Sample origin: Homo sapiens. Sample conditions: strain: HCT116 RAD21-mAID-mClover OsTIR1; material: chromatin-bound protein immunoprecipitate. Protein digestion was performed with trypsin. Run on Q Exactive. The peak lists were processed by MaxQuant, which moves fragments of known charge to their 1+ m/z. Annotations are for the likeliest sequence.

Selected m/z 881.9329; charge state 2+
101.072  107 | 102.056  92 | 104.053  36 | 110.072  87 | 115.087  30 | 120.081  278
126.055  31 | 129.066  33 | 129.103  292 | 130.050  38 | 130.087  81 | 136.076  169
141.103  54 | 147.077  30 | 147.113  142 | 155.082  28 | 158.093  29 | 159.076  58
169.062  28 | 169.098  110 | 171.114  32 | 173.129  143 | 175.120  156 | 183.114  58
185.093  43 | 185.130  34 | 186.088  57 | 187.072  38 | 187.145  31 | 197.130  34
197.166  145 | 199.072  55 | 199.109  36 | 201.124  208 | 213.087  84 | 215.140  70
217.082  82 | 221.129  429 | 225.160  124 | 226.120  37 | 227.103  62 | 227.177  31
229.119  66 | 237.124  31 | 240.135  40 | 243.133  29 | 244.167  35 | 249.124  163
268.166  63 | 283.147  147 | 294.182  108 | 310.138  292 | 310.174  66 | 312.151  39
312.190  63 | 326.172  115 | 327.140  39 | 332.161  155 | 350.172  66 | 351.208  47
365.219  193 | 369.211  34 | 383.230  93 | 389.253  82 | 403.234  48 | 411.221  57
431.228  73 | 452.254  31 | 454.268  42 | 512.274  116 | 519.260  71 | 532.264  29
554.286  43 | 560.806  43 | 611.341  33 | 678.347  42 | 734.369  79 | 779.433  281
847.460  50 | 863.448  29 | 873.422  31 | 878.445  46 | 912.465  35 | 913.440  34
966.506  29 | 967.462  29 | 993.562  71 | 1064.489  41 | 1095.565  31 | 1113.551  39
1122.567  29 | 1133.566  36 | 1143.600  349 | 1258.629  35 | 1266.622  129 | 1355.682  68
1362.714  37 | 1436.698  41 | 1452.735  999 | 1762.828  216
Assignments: immonium Q at 101.072, immonium E at 102.056, immonium F at 120.081, immonium Y at 136.076, y(1)-NH3 at 158.093, y(1) at 175.120, a(2) at 283.147, internal PPD at 310.138, y(3) at 389.253, y(12)^2 at 678.347, y(6) at 734.369, y(7) at 847.460, parent-NH3^2 at 873.422, y(10) at 1143.600, y(11) at 1258.629, y(12) at 1355.682, y(13) at 1452.735
Ranked matches:
1. FYPPDPAQLTEDITR (very strong)
Mods: none
Calculated monoisotopic mass: 1761.8574 Da
Share of listed intensity explained: 33%
Residues the ladder does not order: F1-Y2, P6-Q8, T10-D12, I13-T14